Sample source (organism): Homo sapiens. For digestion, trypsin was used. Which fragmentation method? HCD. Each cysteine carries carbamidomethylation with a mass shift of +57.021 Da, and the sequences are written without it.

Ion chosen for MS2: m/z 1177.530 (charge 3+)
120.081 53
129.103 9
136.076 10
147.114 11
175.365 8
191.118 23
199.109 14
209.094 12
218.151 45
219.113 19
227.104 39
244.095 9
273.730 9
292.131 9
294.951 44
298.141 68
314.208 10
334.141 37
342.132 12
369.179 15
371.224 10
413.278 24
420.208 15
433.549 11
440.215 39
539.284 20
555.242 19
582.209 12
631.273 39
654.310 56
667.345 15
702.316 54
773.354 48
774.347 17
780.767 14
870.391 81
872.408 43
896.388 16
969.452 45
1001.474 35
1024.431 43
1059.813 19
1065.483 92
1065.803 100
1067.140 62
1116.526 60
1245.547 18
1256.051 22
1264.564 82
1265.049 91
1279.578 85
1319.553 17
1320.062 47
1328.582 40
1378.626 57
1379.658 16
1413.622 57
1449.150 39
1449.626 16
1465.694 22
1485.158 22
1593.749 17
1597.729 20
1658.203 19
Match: (ac)-AFDPEAAAVQPYQDQTYQSVYFVSESFSDAK
Conf.: high
Formula: C160H224N36O55; Calculated monoisotopic mass: 3529.5838 Da; Explained intensity: 36%; Protein match: Tyrosine 3-monooxygenase (TH, P07101); Location: 442-472; Species: Homo sapiens; Observed mass: 3529.568 Da; Residues whose order the peaks leave open: A1-Y17, S24-E25, S26-F27, S28-D29
Assigned peaks: y1 +K = 147.114, y2 +A = 218.151, y4 +SD = 420.208, y6 +SF = 654.310, y8 +SE = 870.391, y9 +V = 969.452, y10 +F = 1116.526, y11 +Y = 1279.578, y12 +V = 1378.626, y13 +S = 1465.694, y14 +Q = 1593.749, y1-H2O = 129.103, b13-NH3 = 1413.622, int PEA = 298.141, int DPE = 342.132, int PEAA = 369.179, int PEAAA = 440.215, int PEAAAV = 539.284, immonium F = 120.081, immonium Y = 136.076